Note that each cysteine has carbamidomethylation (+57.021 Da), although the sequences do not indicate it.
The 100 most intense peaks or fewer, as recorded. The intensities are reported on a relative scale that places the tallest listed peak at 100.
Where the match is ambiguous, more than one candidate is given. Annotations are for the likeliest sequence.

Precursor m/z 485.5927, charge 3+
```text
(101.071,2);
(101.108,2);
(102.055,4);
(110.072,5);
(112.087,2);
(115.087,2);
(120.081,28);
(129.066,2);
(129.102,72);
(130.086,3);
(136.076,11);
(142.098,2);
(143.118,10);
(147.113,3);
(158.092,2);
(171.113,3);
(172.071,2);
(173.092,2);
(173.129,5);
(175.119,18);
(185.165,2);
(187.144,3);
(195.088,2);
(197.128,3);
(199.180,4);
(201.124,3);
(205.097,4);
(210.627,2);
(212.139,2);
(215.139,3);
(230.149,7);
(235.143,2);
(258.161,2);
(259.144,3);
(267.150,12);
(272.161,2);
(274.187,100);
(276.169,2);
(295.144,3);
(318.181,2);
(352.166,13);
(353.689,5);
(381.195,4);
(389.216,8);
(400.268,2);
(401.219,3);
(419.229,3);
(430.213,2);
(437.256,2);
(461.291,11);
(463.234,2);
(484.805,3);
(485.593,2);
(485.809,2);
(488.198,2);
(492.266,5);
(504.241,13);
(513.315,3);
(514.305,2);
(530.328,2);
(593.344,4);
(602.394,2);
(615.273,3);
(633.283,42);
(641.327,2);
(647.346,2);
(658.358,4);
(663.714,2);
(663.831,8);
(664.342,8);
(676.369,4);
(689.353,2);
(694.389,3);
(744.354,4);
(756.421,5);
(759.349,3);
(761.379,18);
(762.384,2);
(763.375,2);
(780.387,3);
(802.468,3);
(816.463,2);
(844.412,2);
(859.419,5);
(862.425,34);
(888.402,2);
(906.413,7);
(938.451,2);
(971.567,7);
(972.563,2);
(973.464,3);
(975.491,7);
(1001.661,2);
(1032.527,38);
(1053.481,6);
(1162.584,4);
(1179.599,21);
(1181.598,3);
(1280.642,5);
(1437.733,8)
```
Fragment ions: 175.119 = y1 +R, 274.187 = y2 +V, 389.216 = y3 +D, 504.241 = y4 +D, 633.283 = y5 +E, 761.379 = y6 +K, 381.195 = y6^2, 862.425 = y7 +T, 1032.527 = y9 +GL, 1179.599 = y10 +F, 663.831 = y11^2 +F, 276.169 = b2 +KF, 593.344 = b5 +FGL, 694.389 = b6 +T, 1181.598 = b10, 1280.642 = b11 +V, 158.092 = y1-NH3, 615.273 = y5-H2O, 744.354 = y6-NH3, 844.412 = y7-H2O, 1162.584 = y10-NH3, 258.161 = b2-H2O, 259.144 = b2-NH3, 463.234 = b4-NH3, 676.369 = b6-H2O, 101.108 = a1, 485.593 = precursor^3, 143.118 = internal-GL-CO, 171.113 = internal-GL, 187.144 = internal-LT-CO, 197.128 = internal-LT-H2O, 205.097 = internal-FG, 212.139 = internal-TK-H2O, 215.139 = internal-LT, 230.149 = internal-TK, 267.150 = internal-FF-CO, 272.161 = internal-GLT, 295.144 = internal-FF, 318.181 = internal-FGL, 352.166 = internal-FFG, 419.229 = internal-FGLT, 488.198 = internal-KEDD, 102.055 = E immonium, 112.087 = R-NH3 immonium, 120.081 = F immonium, 762.384 = y6+i
Peptide matches:
* KFFGLTKEDDVR (high, 99%)
PTMs: none; Molecular formula: C66H103N17O20; Precursor mass error: -0.2 ppm; Intensity explained: 64%; Backbone bonds with an ion: 10 of 11; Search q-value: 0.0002; Protein match: Small ribosomal subunit protein eS6 (RPS6A, A0A1D8PL99); Protein positions: 143-154; Species: Candida albicans; Precursor neutral mass: 1453.756 Da

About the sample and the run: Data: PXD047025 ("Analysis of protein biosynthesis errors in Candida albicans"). Taxonomy: Candida albicans. Sample conditions: strain: T0; genotype: wild type; material: cells; medium: YPD; time: exponential phase (OD 1.0-1.5). Peptides were generated by digestion with trypsin. Acquisition was done on Q Exactive.